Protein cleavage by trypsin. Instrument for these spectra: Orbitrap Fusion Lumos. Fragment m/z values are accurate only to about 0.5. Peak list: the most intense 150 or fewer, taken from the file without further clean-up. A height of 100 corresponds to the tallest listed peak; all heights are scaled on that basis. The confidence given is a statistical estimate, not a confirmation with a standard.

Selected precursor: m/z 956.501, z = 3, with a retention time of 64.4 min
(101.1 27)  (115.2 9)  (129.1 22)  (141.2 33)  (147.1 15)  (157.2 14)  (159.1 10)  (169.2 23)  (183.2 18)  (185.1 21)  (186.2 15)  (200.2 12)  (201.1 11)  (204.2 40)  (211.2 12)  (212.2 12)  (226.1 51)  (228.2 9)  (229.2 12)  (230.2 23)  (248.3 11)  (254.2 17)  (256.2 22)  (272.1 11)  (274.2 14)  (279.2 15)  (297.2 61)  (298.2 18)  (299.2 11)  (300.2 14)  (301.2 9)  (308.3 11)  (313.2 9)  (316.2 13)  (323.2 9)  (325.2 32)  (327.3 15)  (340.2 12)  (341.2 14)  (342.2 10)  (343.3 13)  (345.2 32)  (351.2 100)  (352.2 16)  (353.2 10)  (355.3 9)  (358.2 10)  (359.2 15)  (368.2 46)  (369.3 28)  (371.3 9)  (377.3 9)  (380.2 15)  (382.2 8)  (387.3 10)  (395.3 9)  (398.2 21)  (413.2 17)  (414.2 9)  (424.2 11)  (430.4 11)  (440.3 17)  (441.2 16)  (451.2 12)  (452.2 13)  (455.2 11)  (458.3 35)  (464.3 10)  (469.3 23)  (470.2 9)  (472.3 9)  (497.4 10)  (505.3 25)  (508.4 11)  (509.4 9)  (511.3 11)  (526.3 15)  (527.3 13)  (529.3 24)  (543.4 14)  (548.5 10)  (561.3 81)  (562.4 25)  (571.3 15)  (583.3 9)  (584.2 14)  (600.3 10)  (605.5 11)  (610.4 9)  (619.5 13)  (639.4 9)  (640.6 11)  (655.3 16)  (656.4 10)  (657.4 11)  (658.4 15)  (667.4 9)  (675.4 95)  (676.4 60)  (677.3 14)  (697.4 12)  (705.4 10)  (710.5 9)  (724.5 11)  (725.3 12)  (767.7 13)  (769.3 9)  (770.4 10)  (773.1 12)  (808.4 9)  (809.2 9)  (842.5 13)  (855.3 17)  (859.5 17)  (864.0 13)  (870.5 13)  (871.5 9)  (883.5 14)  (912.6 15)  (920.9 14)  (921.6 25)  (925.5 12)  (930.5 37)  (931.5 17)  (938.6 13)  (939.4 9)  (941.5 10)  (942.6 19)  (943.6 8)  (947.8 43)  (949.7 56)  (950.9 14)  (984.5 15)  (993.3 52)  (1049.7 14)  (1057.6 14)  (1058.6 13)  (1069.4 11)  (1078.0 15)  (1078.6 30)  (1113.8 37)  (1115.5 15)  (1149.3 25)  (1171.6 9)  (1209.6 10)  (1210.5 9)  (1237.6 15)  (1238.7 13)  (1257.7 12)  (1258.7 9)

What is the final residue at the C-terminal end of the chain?
Lysine, i.e. K.

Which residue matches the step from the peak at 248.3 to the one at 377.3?
Taking the difference yields 129.0, in agreement with glutamate (E), residue mass 129.0.

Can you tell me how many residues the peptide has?
It contains 29 residues.

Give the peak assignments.
y1 +K (147.1), y2 +T (248.3), y3 +E (377.3), y5 +GA (505.3), y7 +SI (705.4), y9 +PQ (930.5), y11 +GK (1115.5), y18^2+ (949.7), y19^2+ +S (993.3), y22^2+ +AGI (1113.8), y23^2+ +A (1149.3), b2 +LD (229.2), b3 +S (316.2), b4 +A (387.3), b5 +A (458.3), b6 +L (571.3), b9 +AAG (770.4), b10 +I (883.5), b16^2+ (773.1), b17^2+ +A (808.4), y9 M+1 (931.5)

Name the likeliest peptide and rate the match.
LDSAALAAGISPSYINAHGKPQSIGAETK (0.99)

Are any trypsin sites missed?
No, none.